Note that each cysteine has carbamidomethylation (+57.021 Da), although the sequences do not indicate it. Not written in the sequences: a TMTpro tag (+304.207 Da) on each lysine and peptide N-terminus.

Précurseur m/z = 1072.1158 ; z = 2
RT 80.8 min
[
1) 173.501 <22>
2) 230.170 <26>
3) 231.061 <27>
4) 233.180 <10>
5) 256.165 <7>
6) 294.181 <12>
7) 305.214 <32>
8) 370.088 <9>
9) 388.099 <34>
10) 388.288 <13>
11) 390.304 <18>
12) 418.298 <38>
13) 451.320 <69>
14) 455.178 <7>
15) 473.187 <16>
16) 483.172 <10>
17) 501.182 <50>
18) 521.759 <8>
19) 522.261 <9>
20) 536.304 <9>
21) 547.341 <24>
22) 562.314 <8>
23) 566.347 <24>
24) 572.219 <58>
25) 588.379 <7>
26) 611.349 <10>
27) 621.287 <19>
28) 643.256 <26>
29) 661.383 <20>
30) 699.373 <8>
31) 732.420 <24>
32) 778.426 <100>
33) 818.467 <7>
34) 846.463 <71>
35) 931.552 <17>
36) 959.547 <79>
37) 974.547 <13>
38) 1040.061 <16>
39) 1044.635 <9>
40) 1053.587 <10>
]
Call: IENANLIPPVPDDK
Probability correct: 99%
Precursor mass error: -0.5 ppm | Cleavages seen: 11 of 13 | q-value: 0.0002 | Protein match: Thrombospondin-1 (Thbs1, A0A0G2JV24) | Residues: 61-74 | Taxon: Rattus norvegicus | Measured neutral mass: 2142.217 Da | Residues the ladder does not order: P9-V10, P11-D12
Assigned peaks:
[
1) 173.501 <22> unassigned
2) 230.170 <26> unassigned
3) 231.061 <27> internal-DD
4) 233.180 <10> unassigned
5) 256.165 <7> unassigned
6) 294.181 <12> internal-PPV
7) 305.214 <32> cleaved tag
8) 370.088 <9> unassigned
9) 388.099 <34> unassigned
10) 388.288 <13> unassigned
11) 390.304 <18> a1
12) 418.298 <38> b1
13) 451.320 <69> y1
14) 455.178 <7> unassigned
15) 473.187 <16> unassigned
16) 483.172 <10> unassigned
17) 501.182 <50> unassigned
18) 521.759 <8> unassigned
19) 522.261 <9> unassigned
20) 536.304 <9> y7^2+
21) 547.341 <24> b2
22) 562.314 <8> unassigned
23) 566.347 <24> y2
24) 572.219 <58> unassigned
25) 588.379 <7> unassigned
26) 611.349 <10> unassigned
27) 621.287 <19> internal-PPVPDD
28) 643.256 <26> unassigned
29) 661.383 <20> b3
30) 699.373 <8> unassigned
31) 732.420 <24> b4
32) 778.426 <100> y4
33) 818.467 <7> a5
34) 846.463 <71> b5
35) 931.552 <17> a6
36) 959.547 <79> b6
37) 974.547 <13> y6
38) 1040.061 <16> unassigned
39) 1044.635 <9> unassigned
40) 1053.587 <10> y7-18
]

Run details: Species: Rattus norvegicus. Conditions of this sample: material: whole brain. The proteins were cleaved with trypsin. Fragment spectra were generated by HCD and measured on Orbitrap Fusion.